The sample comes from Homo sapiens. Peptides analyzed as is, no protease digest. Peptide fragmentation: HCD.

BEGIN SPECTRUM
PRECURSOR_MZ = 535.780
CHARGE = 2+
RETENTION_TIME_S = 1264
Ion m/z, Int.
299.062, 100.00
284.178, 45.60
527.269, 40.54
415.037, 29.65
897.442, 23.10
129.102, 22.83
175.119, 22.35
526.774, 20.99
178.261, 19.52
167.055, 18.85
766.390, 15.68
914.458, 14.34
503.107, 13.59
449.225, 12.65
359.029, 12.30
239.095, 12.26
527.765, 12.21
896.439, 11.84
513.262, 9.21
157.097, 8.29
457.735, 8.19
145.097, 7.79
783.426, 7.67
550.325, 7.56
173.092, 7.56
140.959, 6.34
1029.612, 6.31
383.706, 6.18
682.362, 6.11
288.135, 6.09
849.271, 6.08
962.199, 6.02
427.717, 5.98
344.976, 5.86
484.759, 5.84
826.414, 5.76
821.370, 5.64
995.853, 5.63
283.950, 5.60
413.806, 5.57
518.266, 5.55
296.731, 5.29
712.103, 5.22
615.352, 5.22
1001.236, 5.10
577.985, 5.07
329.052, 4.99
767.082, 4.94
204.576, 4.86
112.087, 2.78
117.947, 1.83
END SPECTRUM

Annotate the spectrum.
175.119: y1+, 284.178: y4++, 783.426: y6+, 914.458: y7+, 457.735: y7++, 157.097: b2+, 288.135: b3+, 896.439: b8+, 550.325: y4-NH3+, 766.390: y6-NH3+, 383.706: y6-NH3++, 897.442: y7-NH3+, 449.225: y7-NH3++, 129.102: a2+, 526.774: precursor-H2O++, 527.269: precursor-NH3++, 112.087: immonium R-NH3

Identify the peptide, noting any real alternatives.
GVMTDVHRR
Certainty: secure, 99%

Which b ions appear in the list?
b2, b3 and b8.